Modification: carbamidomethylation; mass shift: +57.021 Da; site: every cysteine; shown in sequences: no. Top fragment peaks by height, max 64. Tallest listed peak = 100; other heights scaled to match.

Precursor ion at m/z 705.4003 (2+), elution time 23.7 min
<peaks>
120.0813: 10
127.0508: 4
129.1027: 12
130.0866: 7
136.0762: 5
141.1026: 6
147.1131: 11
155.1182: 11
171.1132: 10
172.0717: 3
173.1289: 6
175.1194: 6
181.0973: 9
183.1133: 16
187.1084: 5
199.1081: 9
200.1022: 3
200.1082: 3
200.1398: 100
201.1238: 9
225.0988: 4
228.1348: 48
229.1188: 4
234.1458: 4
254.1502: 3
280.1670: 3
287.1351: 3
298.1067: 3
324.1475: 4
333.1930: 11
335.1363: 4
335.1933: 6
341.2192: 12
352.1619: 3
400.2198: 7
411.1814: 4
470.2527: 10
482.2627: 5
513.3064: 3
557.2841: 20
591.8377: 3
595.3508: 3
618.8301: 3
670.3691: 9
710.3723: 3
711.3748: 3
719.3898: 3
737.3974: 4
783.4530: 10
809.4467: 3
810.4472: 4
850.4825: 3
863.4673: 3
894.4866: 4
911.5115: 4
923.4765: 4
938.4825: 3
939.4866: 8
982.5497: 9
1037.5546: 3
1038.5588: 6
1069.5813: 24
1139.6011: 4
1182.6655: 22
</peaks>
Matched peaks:
200.14,a2+
228.13,b2+
1069.58,y9+
1182.67,y10+
557.28,y4+
183.11,internal LS-H2O
341.22,b3+
129.10,y1-H2O+
147.11,y1+
333.19,y2+
470.25,y3+
783.45,y6+
670.37,y5+
982.55,y8+
201.12,internal LS
130.09,y1-NH3+
400.22,internal LSAQ
173.13,internal LS-CO
482.26,b5-NH3+
911.51,y7+
324.15,internal HW
411.18,internal SHW
225.10,internal SH
894.49,y7-NH3+
591.84,y10++
200.10,internal AQ
287.14,internal SAQ
Proposed sequence: NILSAQLISHWK, 0.99
Calculated monoisotopic mass: 1408.7827 Da | Precursor error: +2.4 ppm | Intensity explained: 69% | Cleavages seen: 10 of 11 | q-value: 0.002 | Protein: Plasminogen activator inhibitor 1 (SERPINE1, P05121) | Taxon: Homo sapiens

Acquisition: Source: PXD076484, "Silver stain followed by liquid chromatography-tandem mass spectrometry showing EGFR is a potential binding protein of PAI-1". Material from Homo sapiens was analysed. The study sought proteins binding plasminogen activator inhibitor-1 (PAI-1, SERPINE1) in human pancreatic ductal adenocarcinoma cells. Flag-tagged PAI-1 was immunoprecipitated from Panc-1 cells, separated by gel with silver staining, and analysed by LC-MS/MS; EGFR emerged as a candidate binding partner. Experimental condition: strain: Panc-1; material: pancreatic ductal adenocarcinoma cells; treatment: pull-down with bait Flag-PAI-1; extract: anti-Flag immunoprecipitate. The proteins were cleaved with trypsin. The peptide ions were fragmented by HCD; the mass spectrometer was Q Exactive Plus.